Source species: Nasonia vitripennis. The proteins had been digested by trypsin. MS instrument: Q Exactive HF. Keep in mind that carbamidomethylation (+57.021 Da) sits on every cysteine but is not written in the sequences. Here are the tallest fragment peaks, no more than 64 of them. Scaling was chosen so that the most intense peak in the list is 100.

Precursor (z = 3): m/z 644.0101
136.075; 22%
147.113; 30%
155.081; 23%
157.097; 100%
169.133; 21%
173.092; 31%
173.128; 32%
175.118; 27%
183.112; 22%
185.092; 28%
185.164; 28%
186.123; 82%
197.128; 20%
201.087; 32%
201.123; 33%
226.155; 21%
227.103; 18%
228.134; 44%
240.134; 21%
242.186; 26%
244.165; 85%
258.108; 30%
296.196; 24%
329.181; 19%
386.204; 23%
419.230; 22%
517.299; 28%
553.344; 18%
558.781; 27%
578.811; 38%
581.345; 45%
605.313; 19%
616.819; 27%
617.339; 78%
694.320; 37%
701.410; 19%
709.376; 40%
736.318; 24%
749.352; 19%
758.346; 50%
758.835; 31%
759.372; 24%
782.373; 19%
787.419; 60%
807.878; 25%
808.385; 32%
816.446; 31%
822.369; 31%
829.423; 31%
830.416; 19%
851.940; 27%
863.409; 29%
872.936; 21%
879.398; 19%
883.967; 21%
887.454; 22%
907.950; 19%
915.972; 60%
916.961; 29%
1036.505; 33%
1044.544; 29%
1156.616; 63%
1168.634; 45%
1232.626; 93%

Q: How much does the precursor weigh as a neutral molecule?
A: By the relation M = (m/z − 1.00728) × 3, M is 1929.008 Da.

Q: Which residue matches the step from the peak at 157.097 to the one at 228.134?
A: The spacing comes out at 71.037. That corresponds to alanine (A), residue mass 71.037.

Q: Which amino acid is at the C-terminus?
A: Lysine, K.

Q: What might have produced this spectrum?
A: VGAEGVGKPVTLQM(ox)QGGGTK (confidence 0.99)

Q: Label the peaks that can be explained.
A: 147.113 (y1) | 157.097 (b2) | 173.092 (y4-NH3++) | 228.134 (b3) | 258.108 (int GAE) | 419.230 (y5) | 616.819 (y12++) | 694.320 (y7) | 709.376 (y14++) | 787.419 (y16++) | 822.369 (y8) | 851.940 (y17++) | 883.967 (y19-CH4SO++) | 887.454 (y18++) | 915.972 (y19++) | 1036.505 (y10) | 1168.634 (y12-CH4SO) | 1232.626 (y12)

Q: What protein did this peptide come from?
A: Fibronectin type-III domain-containing protein (A0A7M7Q8H9), residues 846 to 865 (other genes whose proteins hold it: 1).

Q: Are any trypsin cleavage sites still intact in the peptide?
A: There are none.